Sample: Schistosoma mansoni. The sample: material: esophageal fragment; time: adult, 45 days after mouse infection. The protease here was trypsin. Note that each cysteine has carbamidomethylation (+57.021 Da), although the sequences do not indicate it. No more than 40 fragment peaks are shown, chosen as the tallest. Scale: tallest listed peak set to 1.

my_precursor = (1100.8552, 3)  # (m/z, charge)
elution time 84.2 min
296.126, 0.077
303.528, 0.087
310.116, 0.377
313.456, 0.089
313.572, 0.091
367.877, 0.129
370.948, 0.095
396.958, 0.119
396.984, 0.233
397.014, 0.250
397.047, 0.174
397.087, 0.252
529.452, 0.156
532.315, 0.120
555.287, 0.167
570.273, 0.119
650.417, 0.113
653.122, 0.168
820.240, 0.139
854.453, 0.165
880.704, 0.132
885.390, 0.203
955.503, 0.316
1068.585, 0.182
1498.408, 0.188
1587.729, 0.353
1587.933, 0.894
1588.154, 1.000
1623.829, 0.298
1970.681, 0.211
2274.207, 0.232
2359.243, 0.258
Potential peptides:
  DGHIFWEGLEDQYSPDTEIITWLGDHVK (highly likely, 90%)
Modified residues: none | Share of listed intensity explained: 25% | Backbone bonds with an ion: 8 of 27 | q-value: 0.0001 | Measured neutral mass: 3299.544 Da | Order not shown by the fragments: D1-H3, I4-F5, W6-E7, G8-S14, P15-I19, W22-L23, G24-K28
Ions assigned: 310.116 = b3; 555.287 = y5; 570.273 = b5; 854.453 = y7; 885.390 = b7; 955.503 = y8; 1068.585 = y9; 1623.829 = y14